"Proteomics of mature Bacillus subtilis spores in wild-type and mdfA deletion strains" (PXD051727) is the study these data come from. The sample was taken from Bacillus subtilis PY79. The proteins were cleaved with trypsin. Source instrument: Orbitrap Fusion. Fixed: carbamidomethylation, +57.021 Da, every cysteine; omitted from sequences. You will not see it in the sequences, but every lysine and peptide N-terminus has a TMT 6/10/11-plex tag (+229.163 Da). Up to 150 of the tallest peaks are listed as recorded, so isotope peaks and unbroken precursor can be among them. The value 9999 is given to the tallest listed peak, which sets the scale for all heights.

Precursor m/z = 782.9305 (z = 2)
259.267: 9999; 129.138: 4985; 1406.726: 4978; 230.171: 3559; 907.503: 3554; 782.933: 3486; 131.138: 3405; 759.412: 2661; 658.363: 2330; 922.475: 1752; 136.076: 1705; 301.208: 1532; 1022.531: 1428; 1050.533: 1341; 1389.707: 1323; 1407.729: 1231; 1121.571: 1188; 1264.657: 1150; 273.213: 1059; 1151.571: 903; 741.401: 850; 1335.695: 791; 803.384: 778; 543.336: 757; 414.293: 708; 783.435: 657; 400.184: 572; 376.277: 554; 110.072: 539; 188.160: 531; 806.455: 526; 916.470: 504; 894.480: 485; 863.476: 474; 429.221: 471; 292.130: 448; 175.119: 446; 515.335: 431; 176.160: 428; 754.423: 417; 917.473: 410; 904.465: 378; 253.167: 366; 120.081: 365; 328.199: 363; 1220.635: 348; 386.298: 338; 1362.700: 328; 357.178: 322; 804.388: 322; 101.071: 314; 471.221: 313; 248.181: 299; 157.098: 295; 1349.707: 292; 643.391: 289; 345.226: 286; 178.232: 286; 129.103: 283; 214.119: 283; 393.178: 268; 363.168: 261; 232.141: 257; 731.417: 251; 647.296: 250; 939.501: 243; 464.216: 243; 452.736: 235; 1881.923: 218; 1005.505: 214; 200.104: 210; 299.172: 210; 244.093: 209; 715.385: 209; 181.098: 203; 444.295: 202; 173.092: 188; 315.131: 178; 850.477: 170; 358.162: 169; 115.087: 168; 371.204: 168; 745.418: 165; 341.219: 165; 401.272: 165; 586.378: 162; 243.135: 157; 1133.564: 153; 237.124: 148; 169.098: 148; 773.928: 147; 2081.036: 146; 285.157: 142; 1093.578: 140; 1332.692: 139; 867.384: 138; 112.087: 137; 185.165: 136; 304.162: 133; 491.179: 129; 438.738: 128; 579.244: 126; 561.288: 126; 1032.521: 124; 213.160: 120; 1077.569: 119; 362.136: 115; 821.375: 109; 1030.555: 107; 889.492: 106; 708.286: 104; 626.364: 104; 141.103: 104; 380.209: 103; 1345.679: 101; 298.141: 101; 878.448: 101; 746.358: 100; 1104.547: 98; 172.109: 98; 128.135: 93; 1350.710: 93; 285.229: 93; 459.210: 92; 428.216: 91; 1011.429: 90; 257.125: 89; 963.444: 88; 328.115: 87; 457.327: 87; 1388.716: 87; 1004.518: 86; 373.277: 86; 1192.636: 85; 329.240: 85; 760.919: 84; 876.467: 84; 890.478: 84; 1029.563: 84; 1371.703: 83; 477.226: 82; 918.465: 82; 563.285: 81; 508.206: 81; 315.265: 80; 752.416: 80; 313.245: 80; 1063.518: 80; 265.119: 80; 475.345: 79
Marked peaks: 232.141 y2; 345.226 y3; 444.295 y4; 515.335 y5; 643.391 y6; 806.455 y7; 907.503 y8; 1022.531 y9; 1151.571 y10; 1264.657 y11; 301.208 b1; 414.293 b2; 543.336 b3; 658.363 b4; 759.412 b5; 922.475 b6; 1050.533 b7; 1121.571 b8; 1220.635 b9; 745.418 b11^2; 328.199 y3-NH3; 626.364 y6-NH3; 889.492 y8-H2O; 890.478 y8-NH3; 1004.518 y9-H2O; 1005.505 y9-NH3; 1133.564 y10-H2O; 741.401 b5-H2O; 904.465 b6-H2O; 1032.521 b7-H2O; 1104.547 b8-NH3; 273.213 a1; 386.298 a2; 731.417 a5; 894.480 a6; 1093.578 a8; 773.928 precursor-H2O^2; 782.933 precursor^2; 172.109 int. QA-CO; 185.165 int. VL-CO; 200.104 int. QA; 213.160 int. VL; 237.124 int. TY-CO; 243.135 int. LE; 265.119 int. TY; 292.130 int. YQ; 299.172 int. QAV; 358.162 int. LED; 363.168 int. YQA; 393.178 int. TYQ; 459.210 int. LEDT; 464.216 int. TYQA; 508.206 int. DTYQ; 101.071 imm Q; 112.087 imm R-NH3; 136.076 imm Y; 230.171 intact tag; 128.135 tag reporter; 129.138 tag reporter; 131.138 tag reporter; 783.435 precursor^2 isotope
Sequences that fit:
  ALEDTYQAVLRG (99%)
Formula: C66[13C]4H114N17[15N]O22; Intensity explained: 57%; Cleavages seen: 11 of 11; Protein's organism: Bacillus subtilis; Observed mass: 1563.846 Da